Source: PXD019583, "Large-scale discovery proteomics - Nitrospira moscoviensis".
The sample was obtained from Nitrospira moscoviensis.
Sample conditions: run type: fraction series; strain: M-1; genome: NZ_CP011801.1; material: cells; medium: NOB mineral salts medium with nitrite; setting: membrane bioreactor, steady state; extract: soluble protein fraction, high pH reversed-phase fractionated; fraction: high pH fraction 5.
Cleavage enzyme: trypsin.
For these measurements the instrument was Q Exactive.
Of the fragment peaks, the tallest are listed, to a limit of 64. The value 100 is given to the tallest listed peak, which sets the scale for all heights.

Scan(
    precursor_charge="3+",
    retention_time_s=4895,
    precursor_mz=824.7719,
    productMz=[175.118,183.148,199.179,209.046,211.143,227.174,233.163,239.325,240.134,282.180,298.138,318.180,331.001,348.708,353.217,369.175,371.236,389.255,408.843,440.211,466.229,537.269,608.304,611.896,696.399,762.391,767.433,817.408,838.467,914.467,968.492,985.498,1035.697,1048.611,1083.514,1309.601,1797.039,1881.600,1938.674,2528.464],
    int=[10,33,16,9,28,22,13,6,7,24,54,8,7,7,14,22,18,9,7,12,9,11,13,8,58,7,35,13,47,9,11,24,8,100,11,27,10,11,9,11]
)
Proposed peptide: FLGVAAEEPAPAEAAPLAAPVEPVR, highly likely
Modifications: none | Formula: C113H178N28O34 | Share of listed intensity explained: 72% | Cleavages seen: 10 of 24 | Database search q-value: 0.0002 | From protein: Uncharacterized protein (NITMOv2_0186, A0A0K2G6M7) | Location: 115-139
Ions assigned: 175.118 = y1, 183.148 = internal PL-CO, 211.143 = internal PL, 233.163 = a2, 240.134 = internal APA, 282.180 = internal APL, 298.138 = internal EPA, 318.180 = b3, 348.708 = y6^2+, 353.217 = internal AAPL, 369.175 = internal APAE, 371.236 = y3, 440.211 = internal PAEAA, 466.229 = internal PAPAE, 696.399 = y6, 767.433 = y7, 817.408 = b8, 838.467 = y8, 914.467 = b9, 985.498 = b10, 1048.611 = y10